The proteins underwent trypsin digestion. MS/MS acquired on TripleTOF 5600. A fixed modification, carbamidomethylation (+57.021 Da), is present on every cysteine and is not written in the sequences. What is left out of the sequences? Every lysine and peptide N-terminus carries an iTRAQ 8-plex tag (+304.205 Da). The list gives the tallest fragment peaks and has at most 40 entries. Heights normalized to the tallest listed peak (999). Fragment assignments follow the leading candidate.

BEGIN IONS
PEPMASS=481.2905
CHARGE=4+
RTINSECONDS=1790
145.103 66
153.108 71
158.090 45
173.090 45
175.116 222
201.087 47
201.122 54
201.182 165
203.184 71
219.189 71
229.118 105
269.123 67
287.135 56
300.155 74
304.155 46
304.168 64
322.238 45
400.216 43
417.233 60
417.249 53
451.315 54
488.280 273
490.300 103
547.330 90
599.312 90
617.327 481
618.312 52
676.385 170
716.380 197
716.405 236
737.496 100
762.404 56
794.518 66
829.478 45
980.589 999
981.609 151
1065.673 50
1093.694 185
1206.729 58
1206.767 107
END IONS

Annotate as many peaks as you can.
y(1)-NH3+ = 158.090, y(1)+ = 175.116, internal EA = 201.087, internal DI-CO = 201.122, internal DI = 229.118, y(2)-NH3+ = 287.135, internal ADI = 300.155, y(2)+ = 304.168, y(3)-NH3+ = 400.216, y(3)+ = 417.249, y(4)+ = 488.280, y(5)-H2O+ = 599.312, y(5)+ = 617.327, y(6)+ = 716.405, y(7)+ = 829.478, b(4)+ = 980.589, b(5)+ = 1093.694, b(6)+ = 1206.767

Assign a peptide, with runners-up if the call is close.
{"KGADILVEALER": "99%"}

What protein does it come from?
Acetolactate synthase (Ahy_A08g041222, A0A445C208), residues 93 to 104 (shared; other genes: 2).